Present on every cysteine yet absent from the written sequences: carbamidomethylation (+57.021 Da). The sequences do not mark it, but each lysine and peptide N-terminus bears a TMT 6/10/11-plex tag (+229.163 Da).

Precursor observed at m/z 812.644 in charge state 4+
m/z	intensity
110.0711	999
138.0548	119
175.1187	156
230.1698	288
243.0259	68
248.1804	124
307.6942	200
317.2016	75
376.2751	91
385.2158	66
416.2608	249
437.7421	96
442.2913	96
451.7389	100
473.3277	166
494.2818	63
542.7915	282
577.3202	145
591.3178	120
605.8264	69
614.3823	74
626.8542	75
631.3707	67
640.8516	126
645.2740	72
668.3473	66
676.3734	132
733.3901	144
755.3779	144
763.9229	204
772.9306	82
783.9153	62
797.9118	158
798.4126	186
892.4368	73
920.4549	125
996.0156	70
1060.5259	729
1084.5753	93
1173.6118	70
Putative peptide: RLNECIS[Phospho]PVANEMNHLPAHSHDLQR
How sure: very strong, 99%
Other candidates: -
Mods: phosphorylation on S7
Formula: C130[13C]4H217N43[15N]O44PS2
Explained intensity: 68%
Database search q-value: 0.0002
Organism: Homo sapiens
Marked peaks: imm(H) 110.0711 | y9 1060.5259 | tag ion 230.1698 | b7-H3PO4++ 542.7915 | y3 416.2608 | b12-H3PO4++ isotope 798.4126 | b12-H3PO4++ 797.9118 | y1 175.1187 | b11-H3PO4++ 733.3901 | y6 755.3779 | b10-H3PO4++ 676.3734 | b9-H3PO4++ 640.8516 | b14-H3PO4++ 920.4549 | b8-H3PO4++ 591.3178 | b5++ 451.7389 | b7-H3PO4 1084.5753 | y7 892.4368 | internal-PAHSHD 645.2740 | y10 1173.6118 | y5 668.3473

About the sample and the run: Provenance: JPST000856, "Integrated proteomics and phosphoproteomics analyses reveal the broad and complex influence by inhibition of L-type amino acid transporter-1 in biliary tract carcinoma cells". Sample: Homo sapiens. Sample details: strain: HuCCT1; material: biliary tract cancer cells; extract: IMAC phosphopeptide enrichment. Cleaved with trypsin. Source instrument: Q Exactive.